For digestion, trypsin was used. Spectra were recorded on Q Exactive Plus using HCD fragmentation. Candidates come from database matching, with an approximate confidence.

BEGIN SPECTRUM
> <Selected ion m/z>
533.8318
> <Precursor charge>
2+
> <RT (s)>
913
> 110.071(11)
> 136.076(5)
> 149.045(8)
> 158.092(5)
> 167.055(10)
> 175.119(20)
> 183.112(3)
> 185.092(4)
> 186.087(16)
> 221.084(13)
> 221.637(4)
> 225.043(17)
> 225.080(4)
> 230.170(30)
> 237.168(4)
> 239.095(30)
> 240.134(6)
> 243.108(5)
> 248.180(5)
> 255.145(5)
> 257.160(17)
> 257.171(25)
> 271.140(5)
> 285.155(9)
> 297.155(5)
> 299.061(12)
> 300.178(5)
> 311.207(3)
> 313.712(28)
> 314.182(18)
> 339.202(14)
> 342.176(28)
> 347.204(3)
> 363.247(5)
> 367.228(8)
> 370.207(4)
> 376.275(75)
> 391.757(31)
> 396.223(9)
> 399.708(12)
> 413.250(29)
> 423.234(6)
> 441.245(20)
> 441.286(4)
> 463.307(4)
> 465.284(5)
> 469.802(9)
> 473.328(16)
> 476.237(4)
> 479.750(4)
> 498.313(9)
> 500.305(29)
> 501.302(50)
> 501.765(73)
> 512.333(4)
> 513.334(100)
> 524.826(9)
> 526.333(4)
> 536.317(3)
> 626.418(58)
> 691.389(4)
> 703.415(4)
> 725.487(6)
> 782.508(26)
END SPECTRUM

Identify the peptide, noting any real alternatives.
1) AGGVGVIHK[+229.1629] (prob. 99%)

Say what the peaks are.
110.07 is immonium H; 158.09 is a3; 186.09 is b3; 230.17 is tag ion; 257.16 is a4; 271.14 is int. GGVG; 285.16 is b4; 314.18 is a5; 342.18 is b5; 363.25 is y4^2; 376.28 is y1; 391.76 is y5^2; 413.25 is a6; 423.23 is b6-H2O; 441.25 is b6; 469.80 is y7^2; 498.31 is y8^2; 513.33 is y2; 524.83 is precursor-H2O^2; 536.32 is b7-H2O; 626.42 is y3; 691.39 is b8; 725.49 is y4; 782.51 is y5

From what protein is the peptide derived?
Inosine-5'-monophosphate dehydrogenase (guaB, A0A6P1ZEJ9), residues 64 to 72.

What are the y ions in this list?
y1, y2, y3, y4, y5, y7 and y8.

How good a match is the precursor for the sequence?
The error is -0.7 ppm relative to the theoretical m/z of 533.8322.

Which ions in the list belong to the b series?
b3, b4, b5, b6 and b8.